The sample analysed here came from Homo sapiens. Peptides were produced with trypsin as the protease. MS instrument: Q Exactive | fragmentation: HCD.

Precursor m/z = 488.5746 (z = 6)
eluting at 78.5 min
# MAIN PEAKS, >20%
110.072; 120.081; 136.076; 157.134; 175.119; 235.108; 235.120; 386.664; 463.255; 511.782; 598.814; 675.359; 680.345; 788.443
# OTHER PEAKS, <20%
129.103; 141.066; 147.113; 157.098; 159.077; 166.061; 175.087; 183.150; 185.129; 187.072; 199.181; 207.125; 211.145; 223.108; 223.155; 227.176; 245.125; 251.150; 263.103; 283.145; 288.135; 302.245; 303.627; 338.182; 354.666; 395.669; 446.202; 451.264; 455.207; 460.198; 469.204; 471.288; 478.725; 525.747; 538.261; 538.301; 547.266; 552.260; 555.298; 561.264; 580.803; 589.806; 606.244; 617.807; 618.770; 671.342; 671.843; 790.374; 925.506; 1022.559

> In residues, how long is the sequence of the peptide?
Number of residues: 25.

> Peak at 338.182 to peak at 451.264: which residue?
The match is leucine or isoleucine (L/I): gap 113.082, residue mass 113.084.

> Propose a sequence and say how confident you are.
* ALPHSHM(+15.99)PSFLADFYSSPHLHSLYR: 99%

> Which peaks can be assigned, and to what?
110.072 Imm-H
120.081 Imm-F
136.076 Imm-Y
157.134 a2
159.077 int(AD-CO)
175.119 y1
183.150 int(LP-CO)
185.129 b2
187.072 int(AD)
207.125 int(PH-CO)
211.145 int(LP)
223.155 int(HL-CO)
235.108 int(SF)
235.120 int(PH)
251.150 int(HL)
263.103 int(DF)
338.182 y2
451.264 y3
463.255 y7(2+)
478.725 b9-H2O(2+)
511.782 y8(2+)
538.301 y4
552.260 b10-H2O(2+)
555.298 y9(2+)
561.264 b10(2+)
589.806 y10-H2O(2+)
598.814 y10(2+)
606.244 int(PHSHM(+15.99))
617.807 b11(2+)
671.342 y11-H2O(2+)
671.843 y11-H2O(2+) M+1
675.359 y5
680.345 y11(2+)
788.443 y6
790.374 b7
925.506 y7
1022.559 y8

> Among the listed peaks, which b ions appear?
b2, b7, b10 and b11.

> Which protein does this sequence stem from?
AT-rich interactive domain-containing protein 5B (ARID5B, Q14865), residues 818 to 842.

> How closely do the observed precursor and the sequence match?
The calculated m/z is 488.5743, so the error is +0.6 ppm.

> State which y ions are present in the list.
y1, y2, y3, y4, y5, y6, y7, y8, y9, y10 and y11.